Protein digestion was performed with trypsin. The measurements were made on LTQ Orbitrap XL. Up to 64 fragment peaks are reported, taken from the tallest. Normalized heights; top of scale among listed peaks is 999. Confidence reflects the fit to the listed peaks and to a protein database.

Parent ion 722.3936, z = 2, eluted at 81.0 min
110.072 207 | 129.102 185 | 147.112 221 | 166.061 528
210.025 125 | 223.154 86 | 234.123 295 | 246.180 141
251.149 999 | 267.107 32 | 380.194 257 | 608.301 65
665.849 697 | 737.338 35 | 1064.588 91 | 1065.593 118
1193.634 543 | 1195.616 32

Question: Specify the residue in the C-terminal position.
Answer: Lysine, written K.

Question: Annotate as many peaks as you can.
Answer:
  147.112 y1
  246.180 y2
  1064.588 y9
  1193.634 y10
  665.849 y11^2
  251.149 b2
  380.194 b3
  608.301 b5
  737.338 b6
  129.102 y1-H2O
  223.154 a2
  267.107 internal-HE
  110.072 Imm-H
  1065.593 y9 M+1

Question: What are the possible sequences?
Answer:
#1 IHEEVEKFSVVK [99%]